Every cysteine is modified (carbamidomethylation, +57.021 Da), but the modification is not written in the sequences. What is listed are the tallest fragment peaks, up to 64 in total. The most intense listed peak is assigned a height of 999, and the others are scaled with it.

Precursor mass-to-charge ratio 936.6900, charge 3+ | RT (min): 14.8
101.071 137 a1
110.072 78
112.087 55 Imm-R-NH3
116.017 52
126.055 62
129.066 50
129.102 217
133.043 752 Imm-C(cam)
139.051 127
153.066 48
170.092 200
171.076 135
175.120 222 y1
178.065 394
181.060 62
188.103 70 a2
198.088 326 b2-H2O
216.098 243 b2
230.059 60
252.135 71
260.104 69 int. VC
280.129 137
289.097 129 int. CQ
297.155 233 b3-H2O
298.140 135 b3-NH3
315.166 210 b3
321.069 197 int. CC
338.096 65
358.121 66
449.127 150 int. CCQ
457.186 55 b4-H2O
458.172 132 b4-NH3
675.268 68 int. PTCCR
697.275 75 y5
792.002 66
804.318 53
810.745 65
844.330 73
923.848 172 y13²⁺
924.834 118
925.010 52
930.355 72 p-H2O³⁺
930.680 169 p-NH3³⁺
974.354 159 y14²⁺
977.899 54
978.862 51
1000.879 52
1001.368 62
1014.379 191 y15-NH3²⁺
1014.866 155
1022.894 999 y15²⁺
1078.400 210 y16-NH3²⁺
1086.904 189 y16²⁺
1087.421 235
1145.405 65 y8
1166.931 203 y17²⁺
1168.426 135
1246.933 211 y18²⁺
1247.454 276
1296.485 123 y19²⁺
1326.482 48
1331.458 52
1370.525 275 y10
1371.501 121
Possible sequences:
1. QSVCCQPTCCRPQCCQTTCCR with an M+1 precursor (90%)
Chemical formula: C102H171N39O38S8; Monoisotopic mass: 2806.0413 Da; Share of listed intensity explained: 64%; Backbone bonds with an ion: 11 of 20; Protein match: Keratin-associated protein 4-4 (KRTAP4-4, Q9BYR3); Residues the ladder does not order: Q1-S2, C9-R11, P12-Q13, C14-Q16, T17-C20

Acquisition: The sample was prepared from Homo sapiens. Recorded for this sample: material: peripheral blood mononuclear cells; treatment: inflammatory stimulation; extract: nuclear proteins; method: Q Exactive LC-MS/MS. Fragmentation was carried out by HCD.